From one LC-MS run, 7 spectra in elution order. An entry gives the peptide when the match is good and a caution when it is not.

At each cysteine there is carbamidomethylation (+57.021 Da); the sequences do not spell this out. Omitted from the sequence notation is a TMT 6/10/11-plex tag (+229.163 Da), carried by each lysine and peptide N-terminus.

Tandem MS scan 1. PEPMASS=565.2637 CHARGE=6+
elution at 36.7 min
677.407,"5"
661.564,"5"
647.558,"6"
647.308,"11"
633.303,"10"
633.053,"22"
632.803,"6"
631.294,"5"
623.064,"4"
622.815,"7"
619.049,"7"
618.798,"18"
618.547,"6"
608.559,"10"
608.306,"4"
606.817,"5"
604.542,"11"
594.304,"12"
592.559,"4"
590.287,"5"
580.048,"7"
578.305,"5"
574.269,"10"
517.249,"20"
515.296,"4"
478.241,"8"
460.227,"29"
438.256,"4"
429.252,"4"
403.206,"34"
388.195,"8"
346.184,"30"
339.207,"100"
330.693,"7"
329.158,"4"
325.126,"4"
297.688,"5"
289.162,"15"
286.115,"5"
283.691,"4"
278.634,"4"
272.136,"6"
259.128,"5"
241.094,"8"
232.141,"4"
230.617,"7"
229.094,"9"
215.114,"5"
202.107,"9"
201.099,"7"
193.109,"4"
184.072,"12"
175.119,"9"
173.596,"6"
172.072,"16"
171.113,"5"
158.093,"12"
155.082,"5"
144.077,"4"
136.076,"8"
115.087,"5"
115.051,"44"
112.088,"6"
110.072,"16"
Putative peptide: RAHT[+79.9663]PTPGIYM[+15.9949]GRPTHSGGGGGGGGGGGGGGGGGGR
Chance of being right: 0.85
Next best: another sequence or form [0.15]
Theoretical neutral mass: 3385.5435 Da; Share of listed intensity explained: 66%; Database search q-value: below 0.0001
Identified fragments: 175.119 = y1, 232.141 = y2, 289.162 = y3, 346.184 = y4, 173.596 = y4^2, 403.206 = y5, 202.107 = y5^2, 460.227 = y6, 230.617 = y6^2, 517.249 = y7, 259.128 = y7^2, 574.269 = y8, 631.294 = y9, 297.688 = b3^2, 388.195 = b4^2, 158.093 = y1-17, 215.114 = y2-17, 272.136 = y3-17, 329.158 = y4-17, 677.407 = b4-98, 339.207 = b4-98^2, 438.256 = b6-98^2, 478.241 = b6-18^2, 515.296 = b8-98^2, 115.051 = GG internal, 155.082 = PG internal, 171.113 = GI internal, 172.072 = GGG internal, 229.094 = GGGG internal, 110.072 = immonium H, 112.088 = immonium R-17, 136.076 = immonium Y

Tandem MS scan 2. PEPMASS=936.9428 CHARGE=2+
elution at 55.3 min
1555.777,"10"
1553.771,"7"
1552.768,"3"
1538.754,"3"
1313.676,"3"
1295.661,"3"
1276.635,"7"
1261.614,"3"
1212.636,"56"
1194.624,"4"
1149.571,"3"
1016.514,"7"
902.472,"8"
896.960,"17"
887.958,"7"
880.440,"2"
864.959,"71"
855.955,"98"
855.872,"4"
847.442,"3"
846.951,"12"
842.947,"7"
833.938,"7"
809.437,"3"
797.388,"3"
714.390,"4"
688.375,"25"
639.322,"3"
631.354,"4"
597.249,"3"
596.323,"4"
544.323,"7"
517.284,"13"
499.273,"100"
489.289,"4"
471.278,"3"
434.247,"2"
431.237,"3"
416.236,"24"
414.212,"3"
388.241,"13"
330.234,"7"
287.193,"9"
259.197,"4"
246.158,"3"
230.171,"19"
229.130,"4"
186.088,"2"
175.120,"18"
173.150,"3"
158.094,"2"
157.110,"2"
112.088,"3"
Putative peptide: GET[+79.9663]PVNSTM[+15.9949]SIGQAR
Chance of being right: 0.99
Theoretical neutral mass: 1871.8651 Da; Share of listed intensity explained: 49%; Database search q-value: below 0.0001
Identified fragments: 175.120 = y1, 246.158 = y2, 431.237 = y4, 544.323 = y5, 631.354 = y6, 1276.635 = y12, 287.193 = b1, 416.236 = b2, 597.249 = b3, 157.110 = y1-18, 158.094 = y1-17, 229.130 = y2-17, 414.212 = y4-17, 714.390 = y7-64, 902.472 = y9-64, 1016.514 = y10-64, 1212.636 = y12-64, 499.273 = b3-98, 596.323 = b4-98, 809.437 = b6-98, 259.197 = a1, 388.241 = a2, 887.958 = precursor-98^2, 112.088 = immonium R-17, 230.171 = tag ion

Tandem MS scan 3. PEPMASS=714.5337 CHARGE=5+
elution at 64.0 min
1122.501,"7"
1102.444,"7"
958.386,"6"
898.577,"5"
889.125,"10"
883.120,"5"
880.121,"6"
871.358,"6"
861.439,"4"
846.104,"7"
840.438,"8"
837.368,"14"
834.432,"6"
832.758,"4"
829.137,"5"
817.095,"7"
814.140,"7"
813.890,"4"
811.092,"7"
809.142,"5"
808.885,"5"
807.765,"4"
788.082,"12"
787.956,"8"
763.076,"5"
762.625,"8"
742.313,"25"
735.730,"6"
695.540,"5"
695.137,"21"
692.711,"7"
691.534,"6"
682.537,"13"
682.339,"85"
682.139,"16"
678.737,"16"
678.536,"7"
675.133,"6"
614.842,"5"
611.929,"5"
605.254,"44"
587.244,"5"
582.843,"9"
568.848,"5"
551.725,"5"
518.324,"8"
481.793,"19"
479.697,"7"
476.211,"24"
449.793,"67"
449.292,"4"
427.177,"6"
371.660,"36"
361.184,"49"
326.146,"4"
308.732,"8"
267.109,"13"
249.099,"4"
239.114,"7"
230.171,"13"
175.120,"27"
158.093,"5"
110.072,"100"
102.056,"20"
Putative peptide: M[+15.9949]KLDHELS[+79.9663]LDRESEAGTGSSEHEDGER
Chance of being right: 0.30
Next best: M[+15.9949]KLDHELSLDRESEAGT[+79.9663]GSSEHEDGER [0.30]; M[+15.9949]KLDHELSLDRES[+79.9663]EAGTGSSEHEDGER [0.30]
Localization is not certain.
Identified fragments, assuming the first: 175.120 = y1, 361.184 = y3, 476.211 = y4, 605.254 = y5, 742.313 = y6, 371.660 = y6^2, 871.358 = y7, 958.386 = y8, 479.697 = y8^2, 1102.444 = y10, 551.725 = y10^2, 481.793 = b4^2, 614.842 = b6^2, 158.093 = y1-17, 587.244 = y5-18, 427.177 = y7-18^2, 898.577 = b4-64, 239.114 = HE-28 internal, 249.099 = HE-18 internal, 267.109 = HE internal, 102.056 = immonium E, 110.072 = immonium H, 230.171 = tag ion

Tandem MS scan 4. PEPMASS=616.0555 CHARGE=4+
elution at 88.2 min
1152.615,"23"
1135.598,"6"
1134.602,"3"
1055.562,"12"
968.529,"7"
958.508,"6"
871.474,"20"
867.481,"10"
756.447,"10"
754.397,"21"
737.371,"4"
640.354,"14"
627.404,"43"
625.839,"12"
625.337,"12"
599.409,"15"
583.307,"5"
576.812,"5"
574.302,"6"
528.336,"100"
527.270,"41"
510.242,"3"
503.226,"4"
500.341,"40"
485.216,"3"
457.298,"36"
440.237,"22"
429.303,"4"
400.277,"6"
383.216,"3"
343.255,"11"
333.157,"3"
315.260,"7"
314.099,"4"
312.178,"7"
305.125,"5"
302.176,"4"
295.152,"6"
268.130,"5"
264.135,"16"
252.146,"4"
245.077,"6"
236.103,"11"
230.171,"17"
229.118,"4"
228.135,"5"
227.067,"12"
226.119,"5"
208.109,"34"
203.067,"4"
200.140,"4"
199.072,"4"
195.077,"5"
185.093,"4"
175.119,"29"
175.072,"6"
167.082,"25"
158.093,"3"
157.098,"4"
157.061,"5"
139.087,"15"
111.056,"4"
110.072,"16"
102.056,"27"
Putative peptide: LGGAVEDSSS[+79.9663]PPSTLNLSGAHR
Chance of being right: 0.85
Next best: LGGAVEDSS[+79.9663]SPPSTLNLSGAHR [0.15]
Localization is not certain.
Theoretical neutral mass: 2460.1849 Da; Share of listed intensity explained: 85%
Identified fragments, assuming the first: 175.119 = y1, 312.178 = y2, 383.216 = y3, 440.237 = y4, 527.270 = y5, 264.135 = y5^2, 640.354 = y6, 754.397 = y7, 867.481 = y8, 968.529 = y9, 1055.562 = y10, 1152.615 = y11, 576.812 = y11^2, 625.337 = y12^2, 343.255 = b1, 400.277 = b2, 457.298 = b3, 528.336 = b4, 627.404 = b5, 756.447 = b6, 871.474 = b7, 958.508 = b8, 158.093 = y1-17, 295.152 = y2-17, 510.242 = y5-17, 737.371 = y7-17, 1134.602 = y11-18, 1135.598 = y11-17, 315.260 = a1, 429.303 = a3, 500.341 = a4, 599.409 = a5, 157.061 = SS-18 internal, 157.098 = PS-28 internal, 167.082 = PS-18 internal, 175.072 = SS internal, 185.093 = PS internal, 200.140 = LN-28 internal, 203.067 = DS internal, 227.067 = ED-18 internal, 228.135 = LN internal, 229.118 = VE internal, 245.077 = ED internal, 102.056 = immonium E, 110.072 = immonium H, 230.171 = tag ion, 625.839 = y12^2 M+1

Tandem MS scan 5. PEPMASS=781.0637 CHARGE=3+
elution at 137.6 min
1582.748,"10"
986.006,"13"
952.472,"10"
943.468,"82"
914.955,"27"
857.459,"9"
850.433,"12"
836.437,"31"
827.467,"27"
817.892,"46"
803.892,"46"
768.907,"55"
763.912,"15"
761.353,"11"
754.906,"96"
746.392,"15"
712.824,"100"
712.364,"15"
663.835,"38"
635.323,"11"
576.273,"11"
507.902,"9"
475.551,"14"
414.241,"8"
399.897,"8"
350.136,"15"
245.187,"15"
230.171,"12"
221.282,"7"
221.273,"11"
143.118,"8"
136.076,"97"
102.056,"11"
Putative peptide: SRRES[+79.9663]PESEGPIYEGLIL
Chance of being right: 0.90
Next best: S[+79.9663]RRESPESEGPIYEGLIL [0.05]
Localization is not certain.
Theoretical neutral mass: 2340.1565 Da; Share of listed intensity explained: 66%
Identified fragments, assuming the first: 245.187 = y2, 576.273 = b7^2, 712.824 = b10^2, 761.353 = b11^2, 817.892 = b12^2, 827.467 = b5-98, 414.241 = b5-98^2, 635.323 = b9-98^2, 663.835 = b10-98^2, 712.364 = b11-98^2, 768.907 = b12-98^2, 850.433 = b13-98^2, 914.955 = b14-98^2, 943.468 = b15-98^2, 350.136 = YEG internal, 102.056 = immonium E, 136.076 = immonium Y, 230.171 = tag ion

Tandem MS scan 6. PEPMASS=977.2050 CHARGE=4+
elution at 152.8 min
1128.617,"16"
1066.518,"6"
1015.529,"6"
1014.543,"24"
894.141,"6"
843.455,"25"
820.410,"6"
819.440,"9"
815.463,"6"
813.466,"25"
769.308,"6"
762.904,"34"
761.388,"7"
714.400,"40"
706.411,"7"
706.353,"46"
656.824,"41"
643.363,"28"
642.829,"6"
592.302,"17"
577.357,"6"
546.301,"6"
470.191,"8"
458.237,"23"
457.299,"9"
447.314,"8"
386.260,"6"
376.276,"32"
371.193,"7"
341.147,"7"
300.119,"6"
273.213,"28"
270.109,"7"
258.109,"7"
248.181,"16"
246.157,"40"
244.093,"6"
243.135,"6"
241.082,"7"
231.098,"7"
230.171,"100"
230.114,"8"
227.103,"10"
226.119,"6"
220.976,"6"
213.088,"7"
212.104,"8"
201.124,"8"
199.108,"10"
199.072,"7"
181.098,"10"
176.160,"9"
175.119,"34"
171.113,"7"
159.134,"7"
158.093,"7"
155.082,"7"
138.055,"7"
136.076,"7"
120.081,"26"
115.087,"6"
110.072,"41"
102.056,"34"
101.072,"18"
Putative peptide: FLSEHPGGEEVLLEQAGADATESFEDVGHS[+79.9663]PDAR
Chance of being right: 0.90
Theoretical neutral mass: 3904.7632 Da; Share of listed intensity explained: 57%
Identified fragments: 175.119 = y1, 246.157 = y2, 181.098 = y3^2, 458.237 = y4, 577.357 = b3, 843.455 = b5, 592.302 = b9^2, 656.824 = b10^2, 706.353 = b11^2, 762.904 = b12^2, 819.440 = b13^2, 158.093 = y1-17, 820.410 = y8-98, 815.463 = a5, 212.104 = PGG internal, 244.093 = GGE internal, 258.109 = ADA internal, 341.147 = PGGE internal, 371.193 = LEQ internal, 470.191 = PGGEE internal, 101.072 = immonium Q, 102.056 = immonium E, 110.072 = immonium H, 120.081 = immonium F, 230.171 = tag ion

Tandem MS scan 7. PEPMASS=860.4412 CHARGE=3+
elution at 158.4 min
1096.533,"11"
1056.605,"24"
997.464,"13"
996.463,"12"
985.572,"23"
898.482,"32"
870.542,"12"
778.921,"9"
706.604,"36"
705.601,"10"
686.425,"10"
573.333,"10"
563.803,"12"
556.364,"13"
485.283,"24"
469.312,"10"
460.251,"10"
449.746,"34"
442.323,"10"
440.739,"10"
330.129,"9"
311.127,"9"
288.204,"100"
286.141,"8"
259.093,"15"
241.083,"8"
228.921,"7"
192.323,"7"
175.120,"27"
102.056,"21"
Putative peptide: VLNT[+79.9663]GSDVEEAVADALLLGDIR
Chance of being right: 0.50
Next best: VLNTGS[+79.9663]DVEEAVADALLLGDIR [0.35]
Localization is not certain.
Identified fragments, assuming the first: 175.120 = y1, 288.204 = y2, 460.251 = y4, 573.333 = y5, 686.425 = y6, 870.542 = y8, 985.572 = y9, 1056.605 = y10, 442.323 = b2, 556.364 = b3, 996.463 = b7, 898.482 = b7-98, 241.083 = EE-18 internal, 259.093 = EE internal, 286.141 = VAD internal, 330.129 = EEA internal, 102.056 = immonium E, 997.464 = b7 M+1

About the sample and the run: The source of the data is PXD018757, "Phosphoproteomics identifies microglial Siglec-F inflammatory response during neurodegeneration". Origin (species): Mus musculus. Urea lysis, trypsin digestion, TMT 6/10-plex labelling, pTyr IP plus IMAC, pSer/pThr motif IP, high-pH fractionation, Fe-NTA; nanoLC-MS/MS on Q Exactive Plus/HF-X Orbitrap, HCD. The sample: method: TMT labelled, phosphopeptide enrichment, LC-MS/MS. Proteolysis was carried out with trypsin. Fragmentation technique: HCD.